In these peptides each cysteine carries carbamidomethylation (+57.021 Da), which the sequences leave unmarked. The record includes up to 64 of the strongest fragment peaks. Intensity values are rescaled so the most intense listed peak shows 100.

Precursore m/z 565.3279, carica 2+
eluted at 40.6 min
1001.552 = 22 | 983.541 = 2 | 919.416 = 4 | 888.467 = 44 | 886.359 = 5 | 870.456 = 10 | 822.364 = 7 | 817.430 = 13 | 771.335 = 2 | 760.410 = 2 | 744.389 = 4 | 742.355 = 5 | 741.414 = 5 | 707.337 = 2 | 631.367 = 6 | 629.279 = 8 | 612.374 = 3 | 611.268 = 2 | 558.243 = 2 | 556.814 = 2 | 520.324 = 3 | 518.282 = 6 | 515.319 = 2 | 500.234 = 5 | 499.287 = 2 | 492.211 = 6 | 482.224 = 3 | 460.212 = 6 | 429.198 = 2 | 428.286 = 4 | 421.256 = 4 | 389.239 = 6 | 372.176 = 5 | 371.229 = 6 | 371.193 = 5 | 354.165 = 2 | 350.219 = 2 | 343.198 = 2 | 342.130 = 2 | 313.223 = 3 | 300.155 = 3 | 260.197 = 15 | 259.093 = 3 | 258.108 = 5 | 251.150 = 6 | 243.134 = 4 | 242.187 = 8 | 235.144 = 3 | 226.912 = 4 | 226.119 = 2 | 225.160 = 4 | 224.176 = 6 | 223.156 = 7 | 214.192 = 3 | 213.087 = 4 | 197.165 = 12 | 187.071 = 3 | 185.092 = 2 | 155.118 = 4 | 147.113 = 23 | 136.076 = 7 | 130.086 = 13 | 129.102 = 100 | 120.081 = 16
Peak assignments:
  147.11 y1 +K
  260.20 y2 +L
  389.24 y3 +E
  518.28 y4 +E
  631.37 y5 +L
  760.41 y6 +E
  817.43 y7 +G
  888.47 y8 +A
  1001.55 y9 +L
  242.19 b2 +KL
  313.22 b3 +A
  499.29 b5 +GE
  612.37 b6 +L
  741.41 b7 +E
  870.46 b8 +E
  983.54 b9 +L
  129.10 y1-H2O
  130.09 y1-NH3
  371.23 y3-H2O
  224.18 b2-H2O
  225.16 b2-NH3
  214.19 a2
  556.81 p-NH3++
  187.07 internal GE
  243.13 internal EL
  258.11 internal AGE
  259.09 internal EE
  300.16 internal GEL
  354.17 internal ELE-H2O
  371.19 internal LAGE
  372.18 internal ELE
  429.20 internal GELE
Possible identities:
1. KLAGELEELK: 99%
Formula: C50H88N12O17
Cleavages seen: 9 of 9
Order not shown by the fragments: none

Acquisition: Biological source: Doryteuthis pealeii. Digestion was done with trypsin. Fragmentation by HCD; spectra measured on Orbitrap Exploris 480.